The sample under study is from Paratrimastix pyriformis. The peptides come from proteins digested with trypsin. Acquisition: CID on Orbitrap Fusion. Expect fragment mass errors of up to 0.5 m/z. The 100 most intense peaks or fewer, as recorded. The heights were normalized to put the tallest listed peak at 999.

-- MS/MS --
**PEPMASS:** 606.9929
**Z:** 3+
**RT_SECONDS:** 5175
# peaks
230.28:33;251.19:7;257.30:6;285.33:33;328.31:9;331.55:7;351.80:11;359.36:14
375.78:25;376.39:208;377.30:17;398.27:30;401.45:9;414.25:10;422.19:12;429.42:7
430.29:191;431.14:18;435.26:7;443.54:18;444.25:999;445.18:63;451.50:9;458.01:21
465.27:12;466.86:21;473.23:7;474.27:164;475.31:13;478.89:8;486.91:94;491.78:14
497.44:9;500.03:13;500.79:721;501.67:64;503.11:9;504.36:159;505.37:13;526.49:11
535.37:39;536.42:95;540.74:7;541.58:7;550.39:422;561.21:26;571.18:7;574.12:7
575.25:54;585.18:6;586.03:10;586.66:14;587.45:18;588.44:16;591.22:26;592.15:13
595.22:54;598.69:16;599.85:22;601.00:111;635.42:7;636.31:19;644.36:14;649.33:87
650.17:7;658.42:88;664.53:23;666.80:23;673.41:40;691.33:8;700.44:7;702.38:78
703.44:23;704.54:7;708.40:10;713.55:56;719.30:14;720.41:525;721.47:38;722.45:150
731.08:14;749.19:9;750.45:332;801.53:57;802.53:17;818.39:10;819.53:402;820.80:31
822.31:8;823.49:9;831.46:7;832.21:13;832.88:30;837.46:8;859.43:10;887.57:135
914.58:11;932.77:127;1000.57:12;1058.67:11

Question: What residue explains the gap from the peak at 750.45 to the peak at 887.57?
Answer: The residue mass of histidine (H) is 137.06, which matches the gap of 137.12.

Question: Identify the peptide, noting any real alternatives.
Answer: (+229.16)-EDEFHLVDTQK(+229.16) (confidence 0.99)

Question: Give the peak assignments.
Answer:
ion	m/z
y1	376.39
y1 13C	377.30
b5(2+)	444.25
y6-H2O(2+)	458.01
y6(2+)	466.86
b2	474.27
b2 13C	475.31
b6(2+)	500.79
y2	504.36
y2 13C	505.37
y7(2+)	535.37
b7(2+)	550.39
b9-H2O(2+)	649.33
b9(2+)	658.42
y9-H2O(2+)	664.53
y9(2+)	673.41
y4-H2O	702.38
b10-H2O(2+)	713.55
y4	720.41
y4 13C	721.47
b4	750.45
y5-H2O	801.53
y5-H2O 13C	802.53
y5	819.53
b5	887.57
y6	932.77

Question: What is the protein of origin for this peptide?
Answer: Eukaryotic translation initiation factor 3 subunit D (PAPYR_12532, A0ABQ8U1R2), residues 93 to 103.

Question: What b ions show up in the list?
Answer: b2, b4, b5, b6, b7 and b9.